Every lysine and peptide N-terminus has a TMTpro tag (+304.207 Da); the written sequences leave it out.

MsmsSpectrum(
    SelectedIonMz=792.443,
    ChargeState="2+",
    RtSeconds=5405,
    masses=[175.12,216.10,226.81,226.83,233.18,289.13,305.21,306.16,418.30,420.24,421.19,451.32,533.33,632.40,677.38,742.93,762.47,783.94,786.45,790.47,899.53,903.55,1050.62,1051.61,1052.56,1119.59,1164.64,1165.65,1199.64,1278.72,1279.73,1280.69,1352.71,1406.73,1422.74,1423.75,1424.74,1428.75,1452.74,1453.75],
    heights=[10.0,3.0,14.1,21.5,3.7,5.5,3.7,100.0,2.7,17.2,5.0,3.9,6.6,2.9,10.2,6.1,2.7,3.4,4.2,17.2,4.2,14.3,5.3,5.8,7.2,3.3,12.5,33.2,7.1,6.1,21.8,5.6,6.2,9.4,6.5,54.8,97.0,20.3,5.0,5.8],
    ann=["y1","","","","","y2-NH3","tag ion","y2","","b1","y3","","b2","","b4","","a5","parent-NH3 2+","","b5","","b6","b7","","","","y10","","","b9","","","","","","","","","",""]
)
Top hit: DLGSLIFIDMR (99%)
Chemical formula: C65[13C]7H119N15[15N]2O20S
Calculated mass: 1582.8714 Da
Cleavages seen: 9 of 10
Neutral mass: 1582.871 Da
Order not shown by the fragments: G3-S4

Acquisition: Proteolytic enzyme: trypsin. The measurements were made on Orbitrap Fusion Lumos.